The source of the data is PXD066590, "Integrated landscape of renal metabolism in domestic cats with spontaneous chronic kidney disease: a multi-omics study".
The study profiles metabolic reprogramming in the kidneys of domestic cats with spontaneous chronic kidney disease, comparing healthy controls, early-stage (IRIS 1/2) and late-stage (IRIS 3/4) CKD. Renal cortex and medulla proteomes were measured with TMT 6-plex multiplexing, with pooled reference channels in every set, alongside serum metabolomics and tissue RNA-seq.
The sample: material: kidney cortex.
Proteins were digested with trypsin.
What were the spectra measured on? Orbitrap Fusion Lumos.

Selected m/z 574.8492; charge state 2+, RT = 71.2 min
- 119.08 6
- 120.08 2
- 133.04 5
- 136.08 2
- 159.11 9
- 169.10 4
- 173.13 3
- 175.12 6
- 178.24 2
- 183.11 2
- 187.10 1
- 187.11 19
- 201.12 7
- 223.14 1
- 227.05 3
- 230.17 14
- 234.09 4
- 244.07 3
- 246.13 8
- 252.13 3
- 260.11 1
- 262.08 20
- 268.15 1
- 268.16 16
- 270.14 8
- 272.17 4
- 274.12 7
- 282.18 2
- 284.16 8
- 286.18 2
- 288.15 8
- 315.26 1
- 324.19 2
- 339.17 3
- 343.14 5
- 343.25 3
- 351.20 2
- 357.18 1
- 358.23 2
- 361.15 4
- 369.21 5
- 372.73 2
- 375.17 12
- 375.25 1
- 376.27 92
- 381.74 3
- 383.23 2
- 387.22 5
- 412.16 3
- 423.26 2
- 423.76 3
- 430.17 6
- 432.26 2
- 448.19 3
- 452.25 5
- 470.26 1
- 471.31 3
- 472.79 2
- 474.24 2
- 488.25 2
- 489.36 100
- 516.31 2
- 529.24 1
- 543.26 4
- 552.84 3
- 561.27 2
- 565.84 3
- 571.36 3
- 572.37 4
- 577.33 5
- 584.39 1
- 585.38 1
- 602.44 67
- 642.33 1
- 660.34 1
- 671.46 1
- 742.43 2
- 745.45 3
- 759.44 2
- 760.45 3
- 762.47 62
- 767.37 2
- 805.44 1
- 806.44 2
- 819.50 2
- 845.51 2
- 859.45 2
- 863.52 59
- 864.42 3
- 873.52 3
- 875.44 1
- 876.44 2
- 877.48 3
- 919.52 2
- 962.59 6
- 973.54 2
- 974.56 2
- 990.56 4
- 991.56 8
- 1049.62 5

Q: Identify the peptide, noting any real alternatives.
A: {"VSVTC[+57.0215]LIK[+229.1629]": "near certain"}

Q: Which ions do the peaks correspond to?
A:
m/z 489.36: y2
m/z 376.27: y1
m/z 602.44: y3
m/z 762.47: y4
m/z 863.52: y5
m/z 262.08: int. TC[+57.0215]
m/z 187.11: b2
m/z 268.16: b3-H2O
m/z 230.17: cleaved tag
m/z 375.17: int. TC[+57.0215]L
m/z 159.11: a2
m/z 288.15: int. SVT
m/z 246.13: int. C[+57.0215]L-CO
m/z 270.14: int. SVT-H2O
m/z 274.12: int. C[+57.0215]L
m/z 201.12: int. VT
m/z 962.59: y6
m/z 343.14: int. VTC[+57.0215]-H2O
m/z 1049.62: y7
m/z 369.21: b4-H2O
m/z 133.04: imm(C(cam))
m/z 387.22: b4
m/z 361.15: int. VTC[+57.0215]
m/z 169.10: b2-H2O
m/z 234.09: int. TC[+57.0215]-CO
m/z 381.74: y4 2+
m/z 173.13: int. VT-CO
m/z 244.07: int. TC[+57.0215]-H2O
m/z 745.45: y4-NH3
m/z 565.84: precursor-H2O 2+
m/z 448.19: int. SVTC[+57.0215]
m/z 286.18: b3
m/z 845.51: y5-H2O
m/z 474.24: int. VTC[+57.0215]L
m/z 423.26: y5-H2O 2+
m/z 183.11: int. VT-H2O
m/z 432.26: y5 2+
m/z 516.31: y7-H2O 2+
m/z 472.79: y6-H2O 2+
m/z 488.25: int. TC[+57.0215]LI
m/z 529.24: b5-H2O
m/z 660.34: b6
m/z 642.33: b6-H2O

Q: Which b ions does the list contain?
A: b2, b3, b4 and b6.